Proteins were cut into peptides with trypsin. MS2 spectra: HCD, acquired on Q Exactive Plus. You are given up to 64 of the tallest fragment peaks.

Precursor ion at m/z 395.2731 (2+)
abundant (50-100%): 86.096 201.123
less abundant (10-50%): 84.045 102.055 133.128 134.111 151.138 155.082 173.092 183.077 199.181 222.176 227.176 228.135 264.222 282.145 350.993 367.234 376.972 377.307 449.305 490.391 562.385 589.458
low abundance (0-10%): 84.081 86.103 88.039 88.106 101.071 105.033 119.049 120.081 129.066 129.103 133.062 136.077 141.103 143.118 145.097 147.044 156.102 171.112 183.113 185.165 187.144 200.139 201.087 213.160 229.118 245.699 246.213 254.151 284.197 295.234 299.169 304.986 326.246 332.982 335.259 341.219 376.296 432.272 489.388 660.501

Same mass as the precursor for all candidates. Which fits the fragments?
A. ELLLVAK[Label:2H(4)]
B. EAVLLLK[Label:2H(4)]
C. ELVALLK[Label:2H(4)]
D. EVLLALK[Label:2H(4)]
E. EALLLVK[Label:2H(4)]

B, which is EAVLLLK[Label:2H(4)]. Matched b and y fragment ions: 3 for A, 9 for B, 4 for C, 5 for D and 5 for E.

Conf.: 0.99
Ion assignments:
84.045,E-H2O immonium
86.096,L/I immonium
102.055,a1
133.128,y1-H2O
134.111,y1-NH3
143.118,int. AV-CO
151.138,y1
171.112,int. AV
173.092,a2
183.077,b2-H2O
185.165,int. VL-CO
199.181,int. LL-CO
201.087,b2
213.160,int. VL
227.176,int. LL
245.699,y4²⁺
246.213,y2-H2O
264.222,y2
282.145,b3-H2O
284.197,int. AVL
295.234,y5²⁺
326.246,int. VLL
377.307,y3
490.391,y4
589.458,y5
660.501,y6